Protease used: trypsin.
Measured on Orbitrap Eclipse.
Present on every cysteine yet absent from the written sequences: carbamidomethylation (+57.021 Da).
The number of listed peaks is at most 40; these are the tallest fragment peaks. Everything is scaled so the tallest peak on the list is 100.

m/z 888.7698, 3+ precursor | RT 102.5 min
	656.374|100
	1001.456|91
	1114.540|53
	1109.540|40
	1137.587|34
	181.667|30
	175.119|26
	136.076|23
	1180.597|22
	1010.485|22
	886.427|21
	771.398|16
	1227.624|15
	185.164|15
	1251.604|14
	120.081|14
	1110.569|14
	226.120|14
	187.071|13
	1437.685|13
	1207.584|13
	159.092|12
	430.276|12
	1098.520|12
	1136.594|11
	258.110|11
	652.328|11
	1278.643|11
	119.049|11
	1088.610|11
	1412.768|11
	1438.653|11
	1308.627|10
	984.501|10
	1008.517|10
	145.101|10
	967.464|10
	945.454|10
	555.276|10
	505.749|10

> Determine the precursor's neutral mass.
Result 2663.288 Da; calc: (m/z − 1.00728) × 3.

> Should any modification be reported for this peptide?
The answer is no.

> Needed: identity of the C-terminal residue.
Arginine, R.

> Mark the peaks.
175.119,y1
430.276,y4
656.374,y6
771.398,y7
886.427,y8
1001.456,y9
1114.540,y10
1227.624,y11
1010.485,b10
505.749,b10 2+
1109.540,b11
555.276,b11 2+
1180.597,b12
1251.604,b13
1308.627,b14
1437.685,b15
226.120,b3-H2O
187.071,int(AD)
258.110,int(ADA)

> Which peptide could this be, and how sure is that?
ATADAVACHLVAAGELIDDDPEAALR (0.99)